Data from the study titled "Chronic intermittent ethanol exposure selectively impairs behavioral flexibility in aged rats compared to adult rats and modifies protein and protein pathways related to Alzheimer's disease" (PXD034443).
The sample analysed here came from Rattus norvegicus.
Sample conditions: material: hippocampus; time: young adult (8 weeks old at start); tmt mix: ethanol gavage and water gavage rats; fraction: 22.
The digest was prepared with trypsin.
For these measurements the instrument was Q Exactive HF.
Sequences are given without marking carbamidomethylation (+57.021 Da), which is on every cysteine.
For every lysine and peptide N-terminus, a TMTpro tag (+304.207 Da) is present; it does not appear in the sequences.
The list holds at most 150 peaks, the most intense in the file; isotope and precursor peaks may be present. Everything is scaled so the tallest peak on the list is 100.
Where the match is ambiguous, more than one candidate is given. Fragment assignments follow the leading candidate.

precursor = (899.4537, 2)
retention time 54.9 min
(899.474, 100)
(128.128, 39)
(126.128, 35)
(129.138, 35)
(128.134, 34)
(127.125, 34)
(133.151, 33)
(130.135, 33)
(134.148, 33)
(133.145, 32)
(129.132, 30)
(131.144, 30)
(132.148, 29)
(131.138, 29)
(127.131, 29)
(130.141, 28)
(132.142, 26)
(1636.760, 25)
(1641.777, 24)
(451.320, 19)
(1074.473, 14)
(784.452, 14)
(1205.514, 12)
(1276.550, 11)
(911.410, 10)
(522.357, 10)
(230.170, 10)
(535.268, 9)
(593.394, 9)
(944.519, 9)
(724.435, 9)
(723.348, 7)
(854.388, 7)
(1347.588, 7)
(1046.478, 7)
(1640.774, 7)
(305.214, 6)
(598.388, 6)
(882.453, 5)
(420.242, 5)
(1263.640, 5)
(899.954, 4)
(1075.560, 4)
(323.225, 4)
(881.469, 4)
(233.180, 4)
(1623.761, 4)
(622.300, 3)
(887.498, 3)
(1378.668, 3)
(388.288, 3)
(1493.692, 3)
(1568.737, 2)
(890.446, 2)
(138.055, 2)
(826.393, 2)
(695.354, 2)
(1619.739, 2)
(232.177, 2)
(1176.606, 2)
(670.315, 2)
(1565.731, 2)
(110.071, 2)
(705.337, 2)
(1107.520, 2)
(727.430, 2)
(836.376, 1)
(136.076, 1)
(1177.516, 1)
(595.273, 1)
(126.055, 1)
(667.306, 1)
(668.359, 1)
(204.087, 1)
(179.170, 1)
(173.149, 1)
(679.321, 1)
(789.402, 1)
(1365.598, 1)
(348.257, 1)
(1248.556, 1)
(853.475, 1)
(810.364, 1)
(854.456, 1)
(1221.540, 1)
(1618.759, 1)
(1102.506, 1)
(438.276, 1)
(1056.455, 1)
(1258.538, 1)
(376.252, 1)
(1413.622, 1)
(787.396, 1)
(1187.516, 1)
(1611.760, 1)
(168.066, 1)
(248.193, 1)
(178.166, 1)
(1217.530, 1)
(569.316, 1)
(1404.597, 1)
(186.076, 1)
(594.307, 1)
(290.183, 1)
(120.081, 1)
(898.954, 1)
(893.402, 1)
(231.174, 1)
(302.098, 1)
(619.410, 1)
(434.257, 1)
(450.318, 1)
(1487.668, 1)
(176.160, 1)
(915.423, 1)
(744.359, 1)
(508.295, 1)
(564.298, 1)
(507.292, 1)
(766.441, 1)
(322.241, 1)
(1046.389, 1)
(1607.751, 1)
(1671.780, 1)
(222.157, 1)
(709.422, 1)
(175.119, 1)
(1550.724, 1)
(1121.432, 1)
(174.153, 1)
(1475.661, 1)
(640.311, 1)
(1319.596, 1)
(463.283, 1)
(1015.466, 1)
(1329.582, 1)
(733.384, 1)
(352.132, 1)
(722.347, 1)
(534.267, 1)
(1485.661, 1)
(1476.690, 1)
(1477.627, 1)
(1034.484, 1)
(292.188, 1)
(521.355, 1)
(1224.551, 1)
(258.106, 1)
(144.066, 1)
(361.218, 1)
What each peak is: 126.128 -> reporter, 127.125 -> reporter, 127.131 -> reporter, 128.128 -> reporter, 128.134 -> reporter, 129.132 -> reporter, 129.138 -> reporter, 130.135 -> reporter, 130.141 -> reporter, 131.138 -> reporter, 131.144 -> reporter, 132.142 -> reporter, 132.148 -> reporter, 133.145 -> reporter, 133.151 -> reporter, 134.148 -> reporter, 136.076 -> imm(Y), 305.214 -> tag ion, 352.132 -> MGY internal, 420.242 -> b1+, 451.320 -> y1+, 522.357 -> y2+, 535.268 -> b2+, 593.394 -> y3+, 594.307 -> a3+, 622.300 -> b3+, 695.354 -> a4+, 705.337 -> b4-H2O+, 723.348 -> b4+, 724.435 -> y4+, 826.393 -> a5+, 836.376 -> b5-H2O+, 854.388 -> b5+, 887.498 -> y5+, 890.446 -> p-H2O++, 893.402 -> b6-H2O+, 911.410 -> b6+, 944.519 -> y6+, 1046.478 -> a7+, 1056.455 -> b7-H2O+, 1074.473 -> b7+, 1075.560 -> y7+, 1176.606 -> y8+, 1177.516 -> a8+, 1205.514 -> b8+, 1248.556 -> a9+, 1258.538 -> b9-H2O+, 1263.640 -> y9+, 1276.550 -> b9+, 1319.596 -> a10+, 1329.582 -> b10-H2O+, 1347.588 -> b10+, 1378.668 -> y10+
Candidates: {"DN(deam)STMGYMAAK": "99%"}
Modified residues: deamidation on N2 | Precursor error: -0.3 ppm | Bond coverage: 10 of 10 | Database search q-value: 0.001 | Precursor neutral mass: 1796.893 Da | Order taken from the database: none